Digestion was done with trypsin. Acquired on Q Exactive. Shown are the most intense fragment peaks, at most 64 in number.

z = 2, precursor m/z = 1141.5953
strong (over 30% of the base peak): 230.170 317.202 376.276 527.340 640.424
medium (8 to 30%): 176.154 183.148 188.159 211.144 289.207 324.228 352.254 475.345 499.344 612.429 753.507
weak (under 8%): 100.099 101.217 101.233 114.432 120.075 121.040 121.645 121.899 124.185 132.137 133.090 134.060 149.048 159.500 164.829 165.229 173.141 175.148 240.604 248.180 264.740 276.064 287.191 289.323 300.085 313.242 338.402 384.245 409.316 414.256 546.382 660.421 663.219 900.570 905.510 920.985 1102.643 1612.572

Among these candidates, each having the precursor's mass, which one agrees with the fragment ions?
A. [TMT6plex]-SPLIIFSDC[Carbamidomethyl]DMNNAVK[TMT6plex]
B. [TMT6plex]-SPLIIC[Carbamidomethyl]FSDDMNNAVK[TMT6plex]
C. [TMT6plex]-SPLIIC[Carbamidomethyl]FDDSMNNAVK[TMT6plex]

Answer: A
Count the b and y ions that match: 12 for A, 10 for B and 10 for C.

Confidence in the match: near certain, 99%
Ion assignments:
  183.148 internal-PL-CO
  211.144 internal-PL
  230.170 intact tag
  276.064 internal-DC[Carbamidomethyl]
  289.207 a1
  317.202 b1
  324.228 internal-PLI
  376.276 y1
  414.256 b2
  475.345 y2
  499.344 a3
  527.340 b3
  546.382 y3
  612.429 a4
  640.424 b4
  660.421 y4
  753.507 b5
  900.570 b6
  905.510 y6
  1102.643 b8